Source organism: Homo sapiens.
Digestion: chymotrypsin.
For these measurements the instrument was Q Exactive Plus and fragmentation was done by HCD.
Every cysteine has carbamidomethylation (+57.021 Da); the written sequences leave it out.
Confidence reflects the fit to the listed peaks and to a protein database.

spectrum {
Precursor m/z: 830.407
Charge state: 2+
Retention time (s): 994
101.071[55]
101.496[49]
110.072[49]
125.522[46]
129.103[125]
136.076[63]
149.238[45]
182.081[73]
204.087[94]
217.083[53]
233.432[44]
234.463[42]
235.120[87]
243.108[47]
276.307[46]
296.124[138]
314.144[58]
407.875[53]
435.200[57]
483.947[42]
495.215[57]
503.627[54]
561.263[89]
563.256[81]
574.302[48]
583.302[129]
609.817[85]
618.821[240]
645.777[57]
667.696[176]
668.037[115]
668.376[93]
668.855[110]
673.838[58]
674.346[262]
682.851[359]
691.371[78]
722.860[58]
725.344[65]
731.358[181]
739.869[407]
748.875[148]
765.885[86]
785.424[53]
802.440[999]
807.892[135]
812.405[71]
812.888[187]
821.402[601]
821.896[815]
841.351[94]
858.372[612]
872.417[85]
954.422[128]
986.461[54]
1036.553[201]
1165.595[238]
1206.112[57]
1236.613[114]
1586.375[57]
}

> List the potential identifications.
- ESSTRLKPHEAQNY - 99%

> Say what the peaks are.
imm Q at 101.071, imm H at 110.072, imm Y at 136.076, y1+ at 182.081, b2+ at 217.083, internal-PH at 235.120, internal-QN at 243.108, y2+ at 296.124, internal-AQN at 314.144, internal-PHEA at 435.200, y4+ at 495.215, b5+ at 561.263, internal-PHEAQ at 563.256, b10-H2O++ at 574.302, b10++ at 583.302, b11-H2O++ at 609.817, b11++ at 618.821, b12-H2O++ at 673.838, b6+ at 674.346, b12++ at 682.851, b13-NH3++ at 731.358, b13++ at 739.869, y13++ at 765.885, b7-NH3+ at 785.424, b7+ at 802.440, parent-H2O++ at 821.402, parent-NH3++ at 821.896, y7-NH3+ at 841.351, y7+ at 858.372, y8+ at 986.461, b9+ at 1036.553, b10+ at 1165.595

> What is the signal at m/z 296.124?
m/z 296.124 is assigned as y2+, that is, the last 2 residues (NY), charge 1+.